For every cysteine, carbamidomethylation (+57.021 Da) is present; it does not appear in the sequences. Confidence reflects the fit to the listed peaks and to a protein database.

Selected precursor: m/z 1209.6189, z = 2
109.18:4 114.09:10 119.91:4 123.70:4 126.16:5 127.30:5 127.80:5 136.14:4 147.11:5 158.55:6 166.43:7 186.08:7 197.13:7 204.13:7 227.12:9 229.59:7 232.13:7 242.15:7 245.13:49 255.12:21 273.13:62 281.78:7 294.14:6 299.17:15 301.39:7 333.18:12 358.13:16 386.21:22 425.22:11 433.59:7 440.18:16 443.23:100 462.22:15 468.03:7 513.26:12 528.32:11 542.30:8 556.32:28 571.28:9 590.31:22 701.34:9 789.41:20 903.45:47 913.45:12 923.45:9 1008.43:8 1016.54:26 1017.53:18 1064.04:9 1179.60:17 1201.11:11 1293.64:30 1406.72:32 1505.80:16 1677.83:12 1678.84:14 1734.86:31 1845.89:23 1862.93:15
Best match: (+26.02)-VM(+15.99)LGIQGGDVLNYINAQKEEGK
Assignment confidence: 90%
Modifications: an acetaldehyde adduct on the N-terminus and oxidation on M2
Calculated monoisotopic mass: 2417.2261 Da
Error: -1.2 ppm
Matched intensity: 78%
Bond coverage: 18 of 21
Residues the ladder does not order: V1-M2, G8-D9, A16-Q17
Peak identities:
147.11	y(1)
204.13	y(2)
333.18	y(3)
462.22	y(4)
590.31	y(5)
789.41	y(7)
903.45	y(8)
1016.54	y(9)
1179.60	y(10)
1293.64	y(11)
1406.72	y(12)
1505.80	y(13)
1677.83	y(15)
1734.86	y(16)
1862.93	y(17)
273.13	b(2)
386.21	b(3)
443.23	b(4)
556.32	b(5)
913.45	b(9)
701.34	y(6)-NH3
1845.89	y(17)-NH3
923.45	y(17)-NH3++
255.12	b(2)-H2O
425.22	b(4)-H2O
245.13	a(2)
528.32	a(5)
1201.11	precursor-NH3++
242.15	IQ internal
299.17	GIQ internal
358.13	QGGD internal
1678.84	y(15) isotope

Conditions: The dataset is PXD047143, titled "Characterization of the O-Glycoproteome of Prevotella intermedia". The sample under study is from Prevotella intermedia ATCC 25611 = DSM 20706. The sample: strain: ATCC 25611. The enzyme used for digestion was trypsin. Spectra were acquired on Orbitrap Fusion Lumos.